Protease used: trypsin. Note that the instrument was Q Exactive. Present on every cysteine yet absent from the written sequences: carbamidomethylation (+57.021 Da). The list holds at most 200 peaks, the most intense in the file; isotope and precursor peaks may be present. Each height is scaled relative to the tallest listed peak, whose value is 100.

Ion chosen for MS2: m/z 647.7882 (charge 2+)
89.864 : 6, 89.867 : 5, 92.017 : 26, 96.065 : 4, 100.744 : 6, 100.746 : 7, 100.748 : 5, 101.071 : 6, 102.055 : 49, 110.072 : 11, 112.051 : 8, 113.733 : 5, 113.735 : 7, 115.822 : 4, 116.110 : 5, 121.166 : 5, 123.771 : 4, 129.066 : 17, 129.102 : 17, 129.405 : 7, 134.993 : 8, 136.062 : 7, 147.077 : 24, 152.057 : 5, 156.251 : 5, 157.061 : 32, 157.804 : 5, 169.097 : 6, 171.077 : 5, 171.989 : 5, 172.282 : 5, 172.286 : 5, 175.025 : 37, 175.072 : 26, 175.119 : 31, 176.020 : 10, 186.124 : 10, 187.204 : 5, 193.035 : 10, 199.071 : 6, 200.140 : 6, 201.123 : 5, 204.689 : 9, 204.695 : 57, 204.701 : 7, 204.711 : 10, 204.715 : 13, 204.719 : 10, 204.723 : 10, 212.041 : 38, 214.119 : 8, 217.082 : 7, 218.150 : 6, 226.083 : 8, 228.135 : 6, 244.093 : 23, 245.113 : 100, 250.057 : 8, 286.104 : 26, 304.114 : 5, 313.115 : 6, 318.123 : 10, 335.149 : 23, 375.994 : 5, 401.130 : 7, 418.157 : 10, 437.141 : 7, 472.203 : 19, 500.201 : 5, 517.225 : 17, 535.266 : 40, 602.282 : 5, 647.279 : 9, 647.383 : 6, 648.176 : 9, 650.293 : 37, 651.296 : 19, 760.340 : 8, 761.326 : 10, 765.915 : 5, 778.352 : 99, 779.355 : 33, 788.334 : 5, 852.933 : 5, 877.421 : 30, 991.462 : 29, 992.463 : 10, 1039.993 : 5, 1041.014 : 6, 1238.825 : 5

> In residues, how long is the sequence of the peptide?
Length: 11 residues.

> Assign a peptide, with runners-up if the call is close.
SSENVQDSICR
Probability correct: 0.99
Could also be: none close

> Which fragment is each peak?
778.352 [y6]; 102.055 [imm(E)]; 535.266 [y4]; 650.293 [y5]; 779.355 [y6 iso1]; 157.061 [b2-H2O]; 175.119 [y1]; 877.421 [y7]; 991.462 [y8]; 175.072 [b2]; 286.104 [b3-H2O]; 147.077 [a2]; 335.149 [y2]; 651.296 [y5 iso1]; 517.225 [b5]; 992.463 [y8 iso1]; 761.326 [y6-NH3]; 318.123 [y2-NH3]; 418.157 [b4]; 760.340 [y6-H2O]; 401.130 [b4-NH3]; 101.071 [imm(Q)]; 304.114 [b3]; 500.201 [b5-NH3]

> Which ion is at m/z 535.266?
That's y4 at m/z 535.266, in other words the last 4 residues (SICR), charge 1+.

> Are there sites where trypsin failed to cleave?
None were missed.

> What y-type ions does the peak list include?
y1, y2, y4, y5, y6, y7 and y8.

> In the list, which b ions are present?
b2, b3, b4 and b5.